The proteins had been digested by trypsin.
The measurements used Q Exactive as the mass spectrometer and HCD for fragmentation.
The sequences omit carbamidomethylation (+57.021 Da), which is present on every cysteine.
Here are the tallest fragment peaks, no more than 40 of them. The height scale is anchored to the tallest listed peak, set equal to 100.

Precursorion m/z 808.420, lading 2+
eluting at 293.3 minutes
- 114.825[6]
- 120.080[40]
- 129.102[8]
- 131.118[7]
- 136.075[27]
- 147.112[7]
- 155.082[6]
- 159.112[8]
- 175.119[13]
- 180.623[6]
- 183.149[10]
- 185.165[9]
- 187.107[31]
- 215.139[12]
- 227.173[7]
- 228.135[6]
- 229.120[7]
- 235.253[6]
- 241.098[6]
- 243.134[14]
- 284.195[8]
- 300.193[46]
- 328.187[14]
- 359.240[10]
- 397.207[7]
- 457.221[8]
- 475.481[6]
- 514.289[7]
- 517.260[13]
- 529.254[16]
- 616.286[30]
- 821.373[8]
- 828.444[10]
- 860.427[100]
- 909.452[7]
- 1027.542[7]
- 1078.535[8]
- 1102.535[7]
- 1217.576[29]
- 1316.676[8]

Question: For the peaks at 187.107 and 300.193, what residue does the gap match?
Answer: A difference of 113.086 is observed; it matches leucine or isoleucine (L/I), residue mass 113.084.

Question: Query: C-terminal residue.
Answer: Arginine (R).

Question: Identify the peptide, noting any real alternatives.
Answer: SVLVDLEPGTMDAIR
Assignment confidence: 99%
Could also be: n/a

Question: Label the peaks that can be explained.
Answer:
internal PG	155.08
a2	159.11
y1	175.12
b2	187.11
internal LE-CO	215.14
internal DL	229.12
internal LE	243.13
b3	300.19
internal LVD	328.19
y3	359.24
internal LEPG	397.21
b5	514.29
y8	860.43
y10	1102.54
y11	1217.58
y12	1316.68

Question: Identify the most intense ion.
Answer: Peak at m/z 860.427, assigned y8: the last 8 residues (PGTMDAIR), charge 1+.

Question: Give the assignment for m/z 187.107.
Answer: You are looking at b2 at m/z 187.107, which corresponds to the first 2 residues (SV), charge 1+.

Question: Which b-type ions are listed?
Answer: b2, b3 and b5.